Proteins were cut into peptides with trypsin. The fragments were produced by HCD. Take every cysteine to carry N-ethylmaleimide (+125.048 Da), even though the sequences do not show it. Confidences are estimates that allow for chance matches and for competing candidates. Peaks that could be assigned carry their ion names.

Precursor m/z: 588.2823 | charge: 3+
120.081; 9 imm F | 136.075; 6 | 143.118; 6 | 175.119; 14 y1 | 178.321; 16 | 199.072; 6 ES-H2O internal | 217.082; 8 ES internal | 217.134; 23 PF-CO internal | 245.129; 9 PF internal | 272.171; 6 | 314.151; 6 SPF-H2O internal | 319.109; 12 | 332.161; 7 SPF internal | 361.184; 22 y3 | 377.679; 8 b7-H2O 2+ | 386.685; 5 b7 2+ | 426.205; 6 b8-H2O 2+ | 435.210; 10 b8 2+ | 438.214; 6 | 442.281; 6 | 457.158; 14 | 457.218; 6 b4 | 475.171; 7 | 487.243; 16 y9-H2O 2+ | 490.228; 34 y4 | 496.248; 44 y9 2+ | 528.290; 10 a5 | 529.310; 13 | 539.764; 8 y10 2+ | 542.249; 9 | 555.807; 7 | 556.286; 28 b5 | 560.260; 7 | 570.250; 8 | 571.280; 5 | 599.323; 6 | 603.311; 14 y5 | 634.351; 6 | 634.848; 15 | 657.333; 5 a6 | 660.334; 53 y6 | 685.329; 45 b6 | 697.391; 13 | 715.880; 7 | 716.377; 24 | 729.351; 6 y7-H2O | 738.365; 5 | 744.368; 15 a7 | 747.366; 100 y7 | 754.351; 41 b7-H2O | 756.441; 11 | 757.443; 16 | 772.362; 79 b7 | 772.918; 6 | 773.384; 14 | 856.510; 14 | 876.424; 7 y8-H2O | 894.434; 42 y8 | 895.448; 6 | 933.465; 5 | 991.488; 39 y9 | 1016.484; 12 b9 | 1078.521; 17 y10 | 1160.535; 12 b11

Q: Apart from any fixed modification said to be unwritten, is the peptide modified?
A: Nope.

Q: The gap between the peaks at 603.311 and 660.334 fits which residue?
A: The observed gap, 57.023, agrees with the residue mass of glycine (G), 57.021.

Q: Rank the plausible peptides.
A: ERGNVESPFSGIEGER
Est. probability: 0.99

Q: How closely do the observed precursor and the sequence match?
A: Error -1.8 ppm vs. calculated m/z 588.2833.

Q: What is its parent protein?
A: Bis(5'-adenosyl)-triphosphatase (FGENESH: predicted gene_1.78, A0A0K3C6E3, Rhodotorula toruloides), residues 154 to 169; number of other genes with the same peptide: 2.

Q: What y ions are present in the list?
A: y1, y3, y4, y5, y6, y7, y8, y9 and y10.